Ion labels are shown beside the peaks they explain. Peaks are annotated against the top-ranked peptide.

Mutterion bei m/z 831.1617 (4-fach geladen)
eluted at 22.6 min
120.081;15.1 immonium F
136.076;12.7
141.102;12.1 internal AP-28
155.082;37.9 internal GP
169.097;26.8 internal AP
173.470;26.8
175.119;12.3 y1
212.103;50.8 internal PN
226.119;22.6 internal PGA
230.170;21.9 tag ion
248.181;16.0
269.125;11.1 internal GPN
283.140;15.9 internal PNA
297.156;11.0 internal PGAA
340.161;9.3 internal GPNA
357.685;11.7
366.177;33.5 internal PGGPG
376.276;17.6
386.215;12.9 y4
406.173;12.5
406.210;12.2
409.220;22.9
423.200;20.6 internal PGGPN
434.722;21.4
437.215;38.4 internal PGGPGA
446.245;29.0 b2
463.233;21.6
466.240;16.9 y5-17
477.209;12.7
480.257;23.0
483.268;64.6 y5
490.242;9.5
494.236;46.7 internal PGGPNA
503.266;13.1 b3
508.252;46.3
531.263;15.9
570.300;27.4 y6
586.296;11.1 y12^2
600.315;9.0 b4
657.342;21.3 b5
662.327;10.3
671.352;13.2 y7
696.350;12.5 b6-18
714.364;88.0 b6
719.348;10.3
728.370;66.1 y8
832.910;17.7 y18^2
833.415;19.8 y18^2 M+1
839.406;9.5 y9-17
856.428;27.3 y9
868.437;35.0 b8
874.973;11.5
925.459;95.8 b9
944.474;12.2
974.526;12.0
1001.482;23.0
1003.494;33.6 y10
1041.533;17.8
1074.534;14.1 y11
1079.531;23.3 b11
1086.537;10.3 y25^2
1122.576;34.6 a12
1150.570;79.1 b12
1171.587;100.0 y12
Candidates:
  (tmt)-TDGPGGPGGPGAPGGPGAAPGGPNAPAFQGTSPPGGR 99%
Mods: a TMT 6/10/11-plex tag on the N-terminus
Elemental formula: C140[13C]4H218N43[15N]O47
Bond coverage: 20 of 36
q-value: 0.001
Protein match: LisH domain-containing protein (CTHT_0047260, G0S9V0)
Residues: 453-489
Neutral mass: 3320.618 Da
Residues whose order the peaks leave open: T1-D2, P7-G8, P10-G11, P13-A19, P20-A25, P34-G36

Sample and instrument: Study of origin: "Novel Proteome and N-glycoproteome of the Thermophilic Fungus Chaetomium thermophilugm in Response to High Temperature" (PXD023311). The sample originates from Thermochaetoides thermophila. Experimental condition: strain: CGMCC 3.17990; material: mycelium; medium: CCM medium; time: 3 days growth; temperature: 30, 50 and 55 °C mixed in one TMT set; fraction: 3. Peptides were produced with trypsin as the protease. The fragmentation method was HCD, and the measurements were made on Q Exactive Plus.